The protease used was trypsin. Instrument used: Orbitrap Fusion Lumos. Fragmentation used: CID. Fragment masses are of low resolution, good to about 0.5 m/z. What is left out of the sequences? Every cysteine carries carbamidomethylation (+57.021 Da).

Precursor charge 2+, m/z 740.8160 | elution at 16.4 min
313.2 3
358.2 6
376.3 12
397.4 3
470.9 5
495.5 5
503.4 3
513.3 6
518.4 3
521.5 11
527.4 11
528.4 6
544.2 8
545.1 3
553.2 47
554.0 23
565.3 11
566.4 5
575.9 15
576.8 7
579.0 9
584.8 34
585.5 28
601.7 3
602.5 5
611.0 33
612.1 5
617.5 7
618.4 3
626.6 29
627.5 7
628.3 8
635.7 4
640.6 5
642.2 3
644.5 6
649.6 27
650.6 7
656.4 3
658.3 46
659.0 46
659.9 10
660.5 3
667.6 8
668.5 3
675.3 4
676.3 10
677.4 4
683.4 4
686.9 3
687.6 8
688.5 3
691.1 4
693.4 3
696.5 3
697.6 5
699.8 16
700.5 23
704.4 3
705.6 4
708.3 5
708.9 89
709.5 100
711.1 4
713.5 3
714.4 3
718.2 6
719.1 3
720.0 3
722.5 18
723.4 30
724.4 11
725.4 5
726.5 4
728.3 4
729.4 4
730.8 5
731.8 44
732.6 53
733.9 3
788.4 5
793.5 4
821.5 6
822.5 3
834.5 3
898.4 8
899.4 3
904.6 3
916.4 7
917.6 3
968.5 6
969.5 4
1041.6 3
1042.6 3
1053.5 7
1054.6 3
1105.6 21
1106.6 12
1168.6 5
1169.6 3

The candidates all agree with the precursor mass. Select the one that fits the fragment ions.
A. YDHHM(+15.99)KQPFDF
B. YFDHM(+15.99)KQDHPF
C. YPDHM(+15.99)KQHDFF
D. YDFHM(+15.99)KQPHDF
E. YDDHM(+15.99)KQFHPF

Candidate C, YPDHM(+15.99)KQHDFF.

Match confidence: near certain
Fragment annotation: y8^2 553.2 | b10^2 658.3 | parent-H2O^2 731.8 | b9^2 584.8 | y9^2 611.0 | y8 1105.6 | b3 376.3 | y8 13C 1106.6 | b8^2 527.4 | y4 565.3 | y5-NH3 676.3 | b7-H2O 898.4 | b7 916.4 | b8 1053.5 | b4 513.3 | y6 821.5 | b3-H2O 358.2 | y7 968.5 | b9 1168.6 | b6 788.4 | y4 13C 566.4 | y5-NH3 13C 677.4 | y7 13C 969.5 | y5-H2O 675.3 | y2 313.2 | y6 13C 822.5 | b5-H2O 642.2 | y5 693.4 | b7 13C 917.6 | b8 13C 1054.6 | b9 13C 1169.6